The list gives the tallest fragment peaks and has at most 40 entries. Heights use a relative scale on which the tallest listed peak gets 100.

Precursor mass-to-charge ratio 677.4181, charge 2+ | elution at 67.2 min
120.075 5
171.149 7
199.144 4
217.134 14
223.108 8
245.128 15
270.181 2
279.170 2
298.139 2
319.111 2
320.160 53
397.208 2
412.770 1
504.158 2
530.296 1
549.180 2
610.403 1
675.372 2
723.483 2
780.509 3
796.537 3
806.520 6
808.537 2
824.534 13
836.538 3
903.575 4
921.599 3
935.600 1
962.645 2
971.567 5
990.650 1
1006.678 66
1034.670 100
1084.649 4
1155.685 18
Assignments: 1034.67 (b10), 1006.68 (a10), 320.16 (y3), 1155.69 (y11), 245.13 (int(PF)), 217.13 (int(PF-CO)), 824.53 (b8), 223.11 (y2), 171.15 (a2), 806.52 (b8-H2O), 971.57 (y9), 199.14 (b2), 903.58 (b9-H2O), 1084.65 (y10), 796.54 (a8), 723.48 (b7), 270.18 (b3), 610.40 (b6), 412.77 (b8 2+), 530.30 (y5)
Call: VVALARLTPIPFG (0.99)
Calculated monoisotopic mass: 1352.8180 Da
Mass error: +2.7 ppm
Bonds covered: 8 of 12
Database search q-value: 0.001
Observed mass: 1352.822 Da

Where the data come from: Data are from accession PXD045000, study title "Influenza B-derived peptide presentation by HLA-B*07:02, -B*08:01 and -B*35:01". Source species: Homo sapiens. Protease: none. Data acquired on Q Exactive.